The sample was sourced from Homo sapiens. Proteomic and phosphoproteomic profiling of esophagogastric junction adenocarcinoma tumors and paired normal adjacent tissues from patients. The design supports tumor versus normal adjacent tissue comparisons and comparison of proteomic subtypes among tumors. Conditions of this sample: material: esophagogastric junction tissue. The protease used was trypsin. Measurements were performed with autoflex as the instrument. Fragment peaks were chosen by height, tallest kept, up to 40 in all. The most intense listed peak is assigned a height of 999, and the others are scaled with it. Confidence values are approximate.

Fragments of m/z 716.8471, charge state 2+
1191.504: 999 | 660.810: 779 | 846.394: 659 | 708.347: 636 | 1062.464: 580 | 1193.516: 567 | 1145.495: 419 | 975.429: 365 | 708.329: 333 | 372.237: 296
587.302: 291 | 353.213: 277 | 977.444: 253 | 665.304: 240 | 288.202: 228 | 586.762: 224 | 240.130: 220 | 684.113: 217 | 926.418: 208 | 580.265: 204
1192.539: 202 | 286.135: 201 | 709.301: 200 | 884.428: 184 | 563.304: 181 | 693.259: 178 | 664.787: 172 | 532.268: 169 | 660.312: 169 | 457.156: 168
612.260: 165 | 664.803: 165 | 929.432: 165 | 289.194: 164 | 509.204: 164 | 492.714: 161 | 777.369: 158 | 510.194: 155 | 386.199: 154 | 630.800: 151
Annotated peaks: 288.202 is y2; 532.268 is y4; 846.394 is y7; 975.429 is y8; 1062.464 is y9; 1191.504 is y10; 660.312 is y11++; 587.302 is b5; 1145.495 is b10; 386.199 is y3-NH3; 353.213 is b3-H2O; 708.329 is p-NH3++
First choice: LKESEEANEDLR [99%]
Molecular formula: C58H97N17O25
Calculated mass: 1431.6842 Da
Precursor mass error: -3.1 ppm
Explained intensity: 41%
Backbone bonds with an ion: 7 of 11
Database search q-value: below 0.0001
Protein: Golgin subfamily B member 1 (GOLGB1, Q14789)
Observed mass: 1431.680 Da
Order taken from the database: E6-N8, E9-D10, L11-R12